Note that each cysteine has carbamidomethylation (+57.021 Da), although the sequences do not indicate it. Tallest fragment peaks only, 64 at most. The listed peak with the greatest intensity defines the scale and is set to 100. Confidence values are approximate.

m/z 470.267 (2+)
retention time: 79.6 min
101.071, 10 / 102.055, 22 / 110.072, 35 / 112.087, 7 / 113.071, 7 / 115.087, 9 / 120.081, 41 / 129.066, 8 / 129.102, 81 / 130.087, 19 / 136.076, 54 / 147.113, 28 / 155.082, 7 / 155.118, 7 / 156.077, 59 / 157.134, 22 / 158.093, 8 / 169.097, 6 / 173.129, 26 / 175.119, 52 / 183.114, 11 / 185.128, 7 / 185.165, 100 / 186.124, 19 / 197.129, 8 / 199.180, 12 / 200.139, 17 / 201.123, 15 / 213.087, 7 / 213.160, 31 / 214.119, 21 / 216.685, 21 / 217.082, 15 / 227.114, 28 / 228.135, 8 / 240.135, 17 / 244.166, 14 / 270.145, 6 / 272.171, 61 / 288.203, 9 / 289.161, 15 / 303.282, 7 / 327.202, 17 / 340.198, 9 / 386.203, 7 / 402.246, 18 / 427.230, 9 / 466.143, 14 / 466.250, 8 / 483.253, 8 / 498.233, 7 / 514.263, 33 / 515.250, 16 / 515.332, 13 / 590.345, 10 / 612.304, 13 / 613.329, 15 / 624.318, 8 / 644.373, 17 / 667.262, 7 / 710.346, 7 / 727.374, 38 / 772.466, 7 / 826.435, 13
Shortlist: {"IVNVSSLAH": "99%"}
Theoretical neutral mass: 938.5185 Da | Share of listed intensity explained: 33% | Bonds covered: 8 of 8 | Protein match: Retinol dehydrogenase 11 (RDH11, Q8TC12) | Precursor neutral mass: 938.519 Da | Peptide ends: one end was not made by the enzyme
Matched peaks: immonium H 110.07, y1 156.08, a2 185.17, b2 213.16, y4^2+ 214.12, y2 227.11, b3 327.20, y3 340.20, y4 427.23, y5 514.26, y6 613.33, y7-NH3 710.35, y7 727.37, y8 826.44

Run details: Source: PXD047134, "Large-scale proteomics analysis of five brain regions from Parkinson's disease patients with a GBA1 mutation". Sample species: Homo sapiens. Experimental condition: material: brain tissue; clinical group: control. The protease used was trypsin. How were the spectra acquired? On Q Exactive HF, using HCD.